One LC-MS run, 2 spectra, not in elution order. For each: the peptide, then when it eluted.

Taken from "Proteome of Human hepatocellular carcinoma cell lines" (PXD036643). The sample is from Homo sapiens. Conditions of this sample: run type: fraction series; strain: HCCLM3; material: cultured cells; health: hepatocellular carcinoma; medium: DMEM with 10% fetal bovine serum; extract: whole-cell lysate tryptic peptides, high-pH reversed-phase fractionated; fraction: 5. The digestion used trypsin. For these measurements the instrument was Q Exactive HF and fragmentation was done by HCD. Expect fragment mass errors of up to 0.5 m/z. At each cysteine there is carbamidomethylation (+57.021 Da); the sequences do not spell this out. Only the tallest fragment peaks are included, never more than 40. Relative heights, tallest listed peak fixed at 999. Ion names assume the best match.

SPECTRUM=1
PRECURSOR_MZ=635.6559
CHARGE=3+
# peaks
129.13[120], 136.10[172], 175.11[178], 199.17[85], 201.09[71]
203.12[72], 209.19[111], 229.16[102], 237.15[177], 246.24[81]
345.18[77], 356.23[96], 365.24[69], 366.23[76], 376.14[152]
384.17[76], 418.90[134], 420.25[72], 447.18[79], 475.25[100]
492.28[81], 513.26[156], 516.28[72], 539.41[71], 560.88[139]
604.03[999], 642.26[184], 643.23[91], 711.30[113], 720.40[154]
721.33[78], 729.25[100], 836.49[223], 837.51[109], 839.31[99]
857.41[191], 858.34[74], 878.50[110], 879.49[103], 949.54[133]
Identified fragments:
246.24  y2 +VK
345.18  y3 +V
492.28  y4 +F
720.40  y6 +PM
878.50  y8 +GT
949.54  y9 +A
475.25  y9 2+
237.15  b2 +HV
384.17  b3 +F
513.26  b4 +E
642.26  b5 +E
729.25  b6 +S
365.24  b6 2+
857.41  b7 +Q
129.13  y1-H2O
229.16  y2-NH3
366.23  b3-H2O
711.30  b6-H2O
839.31  b7-H2O
209.19  a2
356.23  a3
643.23  b5 isotope
721.33  y6 isotope
858.34  b7 isotope
Interpretation: HVFEESQVAGTPMFVVK (prob. 99%)
Elution time: 55.0 minutes

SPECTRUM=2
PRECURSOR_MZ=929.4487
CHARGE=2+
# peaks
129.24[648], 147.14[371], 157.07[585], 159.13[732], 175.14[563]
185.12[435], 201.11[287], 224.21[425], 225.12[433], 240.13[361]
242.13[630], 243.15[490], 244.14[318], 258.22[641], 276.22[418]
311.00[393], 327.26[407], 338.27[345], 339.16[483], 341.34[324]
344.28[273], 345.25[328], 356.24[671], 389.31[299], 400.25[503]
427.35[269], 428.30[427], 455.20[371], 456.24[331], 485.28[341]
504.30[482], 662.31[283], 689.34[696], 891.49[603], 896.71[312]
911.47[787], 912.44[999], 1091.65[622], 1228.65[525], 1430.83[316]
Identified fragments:
147.14  y1 +K
276.22  y2 +E
389.31  y3 +L
504.30  y4 +D
689.34  y6 +GK
891.49  y8 +SD
1091.65  y10 +SI
1228.65  y11 +H
1430.83  y13 +TT
185.12  b2 +SP
242.13  b3 +G
428.30  b4 +W
224.21  b3-H2O
157.07  a2
400.25  a4
159.13  W immonium
Interpretation: SPGWTTHSISDGKDLEK (prob. 99%)
Elution time: 51.2 minutes